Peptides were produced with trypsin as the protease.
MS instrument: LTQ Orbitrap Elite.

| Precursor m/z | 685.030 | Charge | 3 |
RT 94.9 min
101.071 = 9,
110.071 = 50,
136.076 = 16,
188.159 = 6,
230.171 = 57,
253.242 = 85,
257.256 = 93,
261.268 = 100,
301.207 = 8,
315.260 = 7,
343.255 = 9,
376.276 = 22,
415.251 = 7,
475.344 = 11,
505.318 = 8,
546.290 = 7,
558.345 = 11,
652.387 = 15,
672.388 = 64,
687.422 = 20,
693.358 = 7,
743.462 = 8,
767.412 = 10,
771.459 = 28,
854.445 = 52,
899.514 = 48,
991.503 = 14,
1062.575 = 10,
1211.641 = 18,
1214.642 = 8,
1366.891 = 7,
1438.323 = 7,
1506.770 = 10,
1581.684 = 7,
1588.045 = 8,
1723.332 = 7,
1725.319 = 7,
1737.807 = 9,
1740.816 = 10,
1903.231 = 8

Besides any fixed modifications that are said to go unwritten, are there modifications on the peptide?
The answer is yes: a TMT 6/10/11-plex tag on the N-terminus and a TMT 6/10/11-plex tag on K13.

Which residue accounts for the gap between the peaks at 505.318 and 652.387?
Subtraction gives 147.069, which matches the residue mass of phenylalanine (F) (147.068).

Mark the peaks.
  672.388 b_4
  230.171 cleaved tag
  854.445 y_5
  110.071 immonium H
  899.514 b_6
  771.459 b_5
  376.276 y_1
  136.076 immonium Y
  652.387 y_3
  991.503 y_6
  558.345 b_3
  1062.575 b_7
  767.412 y_4
  101.071 immonium Q
  343.255 b_1
  743.462 a_5
  505.318 y_2
  315.260 a_1

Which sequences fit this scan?
1) [TMT6plex]-IQSNVQYHSDFEK[TMT6plex] 99%

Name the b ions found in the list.
b1, b3, b4, b5, b6 and b7.